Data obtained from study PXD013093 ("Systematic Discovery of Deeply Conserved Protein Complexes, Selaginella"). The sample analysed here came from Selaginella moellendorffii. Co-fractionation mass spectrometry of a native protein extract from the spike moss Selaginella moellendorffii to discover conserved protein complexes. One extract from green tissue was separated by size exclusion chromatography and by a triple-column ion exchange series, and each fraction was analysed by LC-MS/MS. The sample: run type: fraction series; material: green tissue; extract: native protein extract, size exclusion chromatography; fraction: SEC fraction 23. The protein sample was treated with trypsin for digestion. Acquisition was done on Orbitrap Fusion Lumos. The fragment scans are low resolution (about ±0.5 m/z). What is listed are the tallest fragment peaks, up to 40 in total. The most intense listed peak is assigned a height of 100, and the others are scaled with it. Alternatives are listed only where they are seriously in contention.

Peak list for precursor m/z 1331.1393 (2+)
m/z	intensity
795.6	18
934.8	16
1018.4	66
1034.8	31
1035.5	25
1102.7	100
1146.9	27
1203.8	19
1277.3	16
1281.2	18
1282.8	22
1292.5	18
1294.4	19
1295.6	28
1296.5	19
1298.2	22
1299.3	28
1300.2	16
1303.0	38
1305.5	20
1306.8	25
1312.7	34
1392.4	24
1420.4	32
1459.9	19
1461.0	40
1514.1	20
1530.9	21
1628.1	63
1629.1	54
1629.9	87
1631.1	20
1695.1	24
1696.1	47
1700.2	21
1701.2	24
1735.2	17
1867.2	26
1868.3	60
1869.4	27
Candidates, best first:
- IEESPAPAPAAPAPASESGNGEAAAEAAK (prob. 60%)
Observed mass: 2660.264 Da
Peak assignments: b8 = 795.6 | y23++ = 1018.4 | b11 = 1034.8 | y16 = 1459.9 | y17 = 1530.9 | y18 = 1628.1 | y18 13C = 1629.1 | y21 = 1867.2